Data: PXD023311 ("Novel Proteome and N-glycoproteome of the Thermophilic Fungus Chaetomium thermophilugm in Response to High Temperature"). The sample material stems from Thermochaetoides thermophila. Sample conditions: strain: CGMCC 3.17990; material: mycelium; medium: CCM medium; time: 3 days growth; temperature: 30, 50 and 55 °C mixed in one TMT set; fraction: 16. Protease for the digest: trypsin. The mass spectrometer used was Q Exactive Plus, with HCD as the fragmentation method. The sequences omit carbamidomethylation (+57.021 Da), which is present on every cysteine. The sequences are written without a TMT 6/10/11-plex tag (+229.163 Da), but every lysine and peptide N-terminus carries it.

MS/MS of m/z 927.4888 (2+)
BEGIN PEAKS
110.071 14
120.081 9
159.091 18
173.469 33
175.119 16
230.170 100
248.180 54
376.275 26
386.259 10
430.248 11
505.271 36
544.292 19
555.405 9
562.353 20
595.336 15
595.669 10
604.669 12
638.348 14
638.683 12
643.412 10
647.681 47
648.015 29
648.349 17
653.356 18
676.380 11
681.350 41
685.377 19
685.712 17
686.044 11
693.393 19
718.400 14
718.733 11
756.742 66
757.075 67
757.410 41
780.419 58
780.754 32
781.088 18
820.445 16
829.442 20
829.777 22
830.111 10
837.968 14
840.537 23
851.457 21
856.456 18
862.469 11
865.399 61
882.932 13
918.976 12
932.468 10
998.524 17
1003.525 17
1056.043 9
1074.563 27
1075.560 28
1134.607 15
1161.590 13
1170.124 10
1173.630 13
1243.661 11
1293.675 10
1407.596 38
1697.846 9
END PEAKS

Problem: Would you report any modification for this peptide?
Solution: No, none to report.

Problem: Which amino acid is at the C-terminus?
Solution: Lysine, K.

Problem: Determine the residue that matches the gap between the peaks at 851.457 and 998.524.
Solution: The step is 147.067; phenylalanine (F) has residue mass 147.068 and matches it.

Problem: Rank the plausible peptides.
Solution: AENHVAFYMWK
Estimated confidence: 99%

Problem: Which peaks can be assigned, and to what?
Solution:
mz,ion
110.071,immonium H
120.081,immonium F
159.091,immonium W
230.170,tag ion
376.275,y1
430.248,b2
544.292,b3
562.353,y2
653.356,a4
681.350,b4
693.393,y3
780.419,b5
851.457,b6
856.456,y4
918.976,p-NH3^2
998.524,b7
1003.525,y5
1074.563,y6
1075.560,y6 isotope
1161.590,b8
1173.630,y7

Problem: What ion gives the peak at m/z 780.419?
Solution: The peak at m/z 780.419 is b5: the first 5 residues (AENHV), charge 1+.